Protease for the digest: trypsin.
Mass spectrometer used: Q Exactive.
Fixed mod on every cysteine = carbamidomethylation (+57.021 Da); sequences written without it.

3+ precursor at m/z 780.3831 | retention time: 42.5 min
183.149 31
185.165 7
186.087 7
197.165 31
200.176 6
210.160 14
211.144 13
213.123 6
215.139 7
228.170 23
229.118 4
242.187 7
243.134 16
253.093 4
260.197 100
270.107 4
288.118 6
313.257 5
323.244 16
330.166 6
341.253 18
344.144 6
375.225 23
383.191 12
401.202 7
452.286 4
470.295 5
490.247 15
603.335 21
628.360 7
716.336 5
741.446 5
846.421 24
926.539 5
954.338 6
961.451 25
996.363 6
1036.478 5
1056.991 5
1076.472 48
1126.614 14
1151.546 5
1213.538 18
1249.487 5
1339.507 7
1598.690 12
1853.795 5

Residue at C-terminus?
Lysine (K)

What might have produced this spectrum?
KVLESAIANAEHN(deam)DGADIDDLK
Estimated confidence: 99%
Other possibilities: n/a

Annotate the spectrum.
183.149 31 unassigned
185.165 7 unassigned
186.087 7 int. AN
197.165 31 unassigned
200.176 6 a_2
210.160 14 b_2-H2O
211.144 13 b_2-NH3
213.123 6 unassigned
215.139 7 int. LE-CO
228.170 23 b_2
229.118 4 int. DI
242.187 7 y_2-H2O
243.134 16 int. LE
253.093 4 int. HN(deam)
260.197 100 y_2
270.107 4 int. ESA-H2O
288.118 6 int. ESA
313.257 5 a_3
323.244 16 b_3-H2O
330.166 6 int. LES
341.253 18 b_3
344.144 6 int. DID
375.225 23 y_3
383.191 12 unassigned
401.202 7 int. LESA
452.286 4 b_4-H2O
470.295 5 b_4
490.247 15 y_4
603.335 21 y_5
628.360 7 b_6
716.336 5 unassigned
741.446 5 b_7
846.421 24 y_8
926.539 5 b_9
954.338 6 unassigned
961.451 25 y_9
996.363 6 unassigned
1036.478 5 unassigned
1056.991 5 unassigned
1076.472 48 y_10
1126.614 14 b_11
1151.546 5 unassigned
1213.538 18 y_11
1249.487 5 unassigned
1339.507 7 unassigned
1598.690 12 y_15
1853.795 5 unassigned

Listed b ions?
b2, b3, b4, b6, b7, b9 and b11.

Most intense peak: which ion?
Ion: y_2. m/z: 260.197. Corresponds to the last 2 residues (LK), charge 1+.

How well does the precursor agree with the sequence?
The m/z calculates to 780.3836, so the error is -0.6 ppm.